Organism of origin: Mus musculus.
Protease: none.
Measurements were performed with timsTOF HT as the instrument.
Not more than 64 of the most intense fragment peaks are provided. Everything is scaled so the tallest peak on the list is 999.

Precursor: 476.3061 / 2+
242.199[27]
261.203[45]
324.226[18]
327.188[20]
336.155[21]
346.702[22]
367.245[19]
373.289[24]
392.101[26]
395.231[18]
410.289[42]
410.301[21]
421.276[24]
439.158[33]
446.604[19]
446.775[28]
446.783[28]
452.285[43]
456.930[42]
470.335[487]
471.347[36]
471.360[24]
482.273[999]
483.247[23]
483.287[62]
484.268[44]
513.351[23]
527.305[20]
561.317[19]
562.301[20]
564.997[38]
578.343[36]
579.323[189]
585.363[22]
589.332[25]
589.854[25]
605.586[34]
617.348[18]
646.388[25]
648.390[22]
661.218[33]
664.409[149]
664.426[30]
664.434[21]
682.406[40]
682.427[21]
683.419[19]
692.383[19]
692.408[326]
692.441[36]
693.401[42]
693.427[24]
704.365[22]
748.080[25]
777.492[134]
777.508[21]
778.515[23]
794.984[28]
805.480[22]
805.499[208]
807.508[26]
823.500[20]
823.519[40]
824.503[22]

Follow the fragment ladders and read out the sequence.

Precursor (2+) at m/z 476.3061: neutral mass 950.598 Da.

The y-ion series, read from the C-terminus, with a start of 19.018 (water plus a proton):
y? 470.335: +451.317 = unidentified residues
y? 585.363: +115.028 = D
y? 682.406: +97.043 = P
Beyond the last y ion, up to the whole peptide (MH+): 269.20 = maybe L/I + R; order not shown

b series, read from the N-terminus, starting from a proton (1.007):
b? 367.245: +366.238 = unidentified residues
b? 482.273: +115.028 = D
b? 579.323: +97.050 = P
b? 692.408: +113.085 = L/I
b? 805.499: +113.091 = L/I
From the final b ion to the full peptide (MH+, water subtracted): 128.10 = K

These singly charged ions give only part of the sequence: (269.20 Da)PDPLLK. I and L are not distinguished.

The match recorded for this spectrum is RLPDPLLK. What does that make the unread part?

269.20: RL, 269.185 by calculation
The whole peptide comes to 950.591 Da, against 950.598 measured.

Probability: 0.99
Annotated peaks:
* 242.199 = a(2)+
* 324.226 = int. PLL
* 346.702 = b(6)++
* 367.245 = b(3)+
* 470.335 = y(4)+
* 482.273 = b(4)+
* 561.317 = b(5)-H2O+
* 562.301 = b(5)-NH3+
* 579.323 = b(5)+
* 585.363 = y(5)+
* 664.409 = y(6)-H2O+
* 682.406 = y(6)+
* 692.408 = b(6)+
* 777.492 = y(7)-H2O+
* 805.499 = b(7)+